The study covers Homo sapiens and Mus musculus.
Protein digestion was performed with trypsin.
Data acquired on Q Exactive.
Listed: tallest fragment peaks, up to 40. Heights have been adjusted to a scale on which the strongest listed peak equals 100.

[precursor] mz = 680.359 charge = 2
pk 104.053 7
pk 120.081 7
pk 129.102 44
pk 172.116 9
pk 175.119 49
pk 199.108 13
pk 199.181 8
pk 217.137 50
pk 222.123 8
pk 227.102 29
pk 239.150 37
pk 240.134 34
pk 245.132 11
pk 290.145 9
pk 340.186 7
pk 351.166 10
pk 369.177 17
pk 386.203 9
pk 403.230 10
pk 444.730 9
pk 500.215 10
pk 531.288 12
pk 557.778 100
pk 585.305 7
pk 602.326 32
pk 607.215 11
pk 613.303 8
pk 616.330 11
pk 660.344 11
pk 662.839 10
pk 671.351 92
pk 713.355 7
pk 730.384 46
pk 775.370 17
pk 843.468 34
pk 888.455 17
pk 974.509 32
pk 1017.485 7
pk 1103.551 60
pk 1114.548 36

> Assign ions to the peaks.
175.12 [y1 +R]; 290.15 [y2 +D]; 403.23 [y3 +L]; 531.29 [y4 +Q]; 602.33 [y5 +A]; 730.38 [y6 +Q]; 843.47 [y7 +L]; 974.51 [y8 +M]; 1103.55 [y9 +E]; 616.33 [y10(2+) +K]; 386.20 [b3 +QKE]; 713.36 [y6-17]; 239.15 [b2-18]; 240.13 [b2-17]; 369.18 [b3-17]; 500.22 [b4-17]; 613.30 [b5-17]; 671.35 [precursor-18(2+)]; 104.05 [Imm-M]

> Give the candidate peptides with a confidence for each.
1) QKEMLQAQLDR, 99%
Further peaks fit a co-eluting peptide: MLPEIDQNKDR (2+, m/z 679.84): 245.13 [b2]; 660.34 [y5]; 775.37 [y6]; 888.46 [y7]; 1114.55 [y9]